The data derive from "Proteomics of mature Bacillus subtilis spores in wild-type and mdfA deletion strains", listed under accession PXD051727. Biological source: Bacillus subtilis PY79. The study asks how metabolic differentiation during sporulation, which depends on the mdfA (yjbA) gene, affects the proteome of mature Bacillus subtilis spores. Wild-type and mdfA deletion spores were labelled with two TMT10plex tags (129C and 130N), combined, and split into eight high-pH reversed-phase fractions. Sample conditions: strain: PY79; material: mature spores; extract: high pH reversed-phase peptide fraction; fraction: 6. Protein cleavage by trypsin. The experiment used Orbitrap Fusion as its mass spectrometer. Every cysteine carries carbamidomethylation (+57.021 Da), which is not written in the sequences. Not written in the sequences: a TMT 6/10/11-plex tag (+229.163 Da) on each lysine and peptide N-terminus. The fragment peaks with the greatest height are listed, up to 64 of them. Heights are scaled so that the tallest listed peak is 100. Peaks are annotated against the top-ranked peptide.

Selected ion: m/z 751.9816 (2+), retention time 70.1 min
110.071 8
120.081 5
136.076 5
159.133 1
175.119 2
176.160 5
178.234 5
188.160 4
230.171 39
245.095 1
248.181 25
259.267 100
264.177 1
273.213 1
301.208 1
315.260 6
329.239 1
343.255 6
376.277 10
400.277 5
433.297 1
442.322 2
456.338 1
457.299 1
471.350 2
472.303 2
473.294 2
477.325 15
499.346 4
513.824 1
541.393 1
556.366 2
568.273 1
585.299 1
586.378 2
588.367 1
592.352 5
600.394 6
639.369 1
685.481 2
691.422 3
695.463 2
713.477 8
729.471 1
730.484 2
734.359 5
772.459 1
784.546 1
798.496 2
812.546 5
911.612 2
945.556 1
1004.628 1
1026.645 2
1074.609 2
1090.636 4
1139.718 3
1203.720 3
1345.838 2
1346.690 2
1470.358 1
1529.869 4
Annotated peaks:
| m/z | ion |
|---|---|
| 230.171 | cleaved tag |
| 315.260 | a1 |
| 343.255 | b1 |
| 376.277 | y1 |
| 400.277 | b2 |
| 471.350 | a3 |
| 477.325 | y2 |
| 499.346 | b3 |
| 592.352 | y3 |
| 600.394 | b4 |
| 685.481 | a5 |
| 691.422 | y4 |
| 695.463 | b5-H2O |
| 713.477 | b5 |
| 784.546 | a6 |
| 812.546 | b6 |
| 911.612 | b7 |
| 1004.628 | y7 |
| 1026.645 | b8 |
Best match: IGVTLVVN[+0.9840]TK [0.99]
Mods: deamidation on N8; Molecular formula: C63[13C]8H125N13[15N]2O19; Share of listed intensity explained: 36%; Bonds covered: 9 of 9; Precursor neutral mass: 1501.949 Da; Residues whose order the peaks leave open: none